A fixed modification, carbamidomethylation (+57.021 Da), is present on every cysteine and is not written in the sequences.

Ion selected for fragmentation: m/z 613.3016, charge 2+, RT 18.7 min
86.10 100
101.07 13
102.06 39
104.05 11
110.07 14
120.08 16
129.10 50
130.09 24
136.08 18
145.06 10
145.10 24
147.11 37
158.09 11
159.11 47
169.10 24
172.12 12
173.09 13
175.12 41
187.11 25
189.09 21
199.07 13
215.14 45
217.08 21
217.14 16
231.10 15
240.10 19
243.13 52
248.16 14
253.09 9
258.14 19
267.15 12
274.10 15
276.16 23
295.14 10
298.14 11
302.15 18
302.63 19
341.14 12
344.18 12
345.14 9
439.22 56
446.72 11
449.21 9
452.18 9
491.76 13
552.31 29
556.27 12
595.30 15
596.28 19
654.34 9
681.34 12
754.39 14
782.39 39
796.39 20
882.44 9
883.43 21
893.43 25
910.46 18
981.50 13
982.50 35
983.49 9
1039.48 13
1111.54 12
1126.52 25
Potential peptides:
- VSEQTEIYEK - confident, 99%
Mods: none; Mass error: +1.0 ppm; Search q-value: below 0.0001; Protein's organism: Echinococcus multilocularis; Neutral mass: 1224.589 Da; Order not fixed by the main ion series: none
Fragment assignments: y1 147.11 | y2 276.16 | y3 439.22 | y4 552.31 | y5 681.34 | y6 782.39 | y7 910.46 | y8 1039.48 | y9 1126.52 | b2 187.11 | y1-H2O 129.10 | y1-NH3 130.09 | y2-H2O 258.14 | y7-NH3 893.43 | y7-H2O++ 446.72 | b2-H2O 169.10 | b3-H2O 298.14 | a2 159.11 | int. SE-CO 189.09 | int. SE-H2O 199.07 | int. EI-CO 215.14 | int. SE 217.08 | int. TE 231.10 | int. EI 243.13 | int. TEI 344.18 | int. SEQ 345.14 | Imm-L/I 86.10 | Imm-Q 101.07 | Imm-E 102.06 | Imm-Y 136.08

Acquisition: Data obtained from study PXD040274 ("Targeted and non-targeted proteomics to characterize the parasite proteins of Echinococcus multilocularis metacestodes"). The sample comes from Echinococcus multilocularis. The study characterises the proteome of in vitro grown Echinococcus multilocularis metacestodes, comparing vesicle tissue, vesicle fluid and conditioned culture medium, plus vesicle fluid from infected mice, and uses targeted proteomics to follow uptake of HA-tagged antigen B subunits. The sample: material: metacestode vesicle tissue; method: nanoLC C18, Q Exactive, data-dependent label-free. Protease used: trypsin. The data were collected using HCD fragmentation.